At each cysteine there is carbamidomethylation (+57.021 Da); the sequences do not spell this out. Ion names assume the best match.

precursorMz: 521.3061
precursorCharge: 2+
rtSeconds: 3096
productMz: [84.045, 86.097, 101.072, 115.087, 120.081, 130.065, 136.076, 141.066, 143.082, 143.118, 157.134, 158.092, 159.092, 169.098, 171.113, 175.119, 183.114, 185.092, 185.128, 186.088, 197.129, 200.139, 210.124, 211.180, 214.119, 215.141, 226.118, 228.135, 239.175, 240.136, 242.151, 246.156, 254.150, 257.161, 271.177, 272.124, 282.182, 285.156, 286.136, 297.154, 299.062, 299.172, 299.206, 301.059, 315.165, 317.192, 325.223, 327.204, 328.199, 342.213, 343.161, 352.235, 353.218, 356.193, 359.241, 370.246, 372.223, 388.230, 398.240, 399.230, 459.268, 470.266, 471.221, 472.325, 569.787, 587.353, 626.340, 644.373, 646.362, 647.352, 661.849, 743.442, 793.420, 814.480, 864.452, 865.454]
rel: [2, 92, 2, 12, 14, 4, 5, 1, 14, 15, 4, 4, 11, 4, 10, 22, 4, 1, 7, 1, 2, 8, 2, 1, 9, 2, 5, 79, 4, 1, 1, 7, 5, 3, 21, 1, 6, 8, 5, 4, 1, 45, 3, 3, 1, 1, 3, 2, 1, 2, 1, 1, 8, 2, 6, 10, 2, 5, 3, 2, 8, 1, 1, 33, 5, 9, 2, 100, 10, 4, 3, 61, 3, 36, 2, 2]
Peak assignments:
y1	175.119
y2	246.156
y3	359.241
y4	472.325
y5	587.353
y6	644.373
y7	743.442
y7 2+	372.223
y8	814.480
b3	228.135
b4	299.172
b5	398.240
y1-NH3	158.092
y3-NH3	342.213
y8-NH3 2+	399.230
b3-H2O	210.124
a3	200.139
a4	271.177
a5	370.246
int GL-CO	143.118
int LA-CO	157.134
int GL	171.113
int LA	185.128
int GLA	242.151
int VGD	272.124
int AVGD	343.161
imm. L/I	86.097
Sequence: GGLAVGDLLAR (firm, 99%)
PTMs: none
Formula: C45H80N14O14
Calculated mass: 1040.5978 Da
Precursor mass error: -0.2 ppm
Matched intensity: 74%
Protein match: Serine/threonine protein phosphatase (FRAAL0280, Q0RTY8)
Protein positions: 691-701
Species: Frankia alni
Measured neutral mass: 1040.598 Da
Likely interfering peptide: AAAAADPQAFWAAAAR, charge 3, m/z 520.26; its peaks: b2 143.082, b3 214.119, b4 285.156, y3 317.192, b5 356.193, y4 388.230, y5 459.268, b6 471.221

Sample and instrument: Species: Frankia alni ACN14a. Experimental condition: strain: ACN14a. Proteolysis was carried out with trypsin. Source instrument: Q Exactive.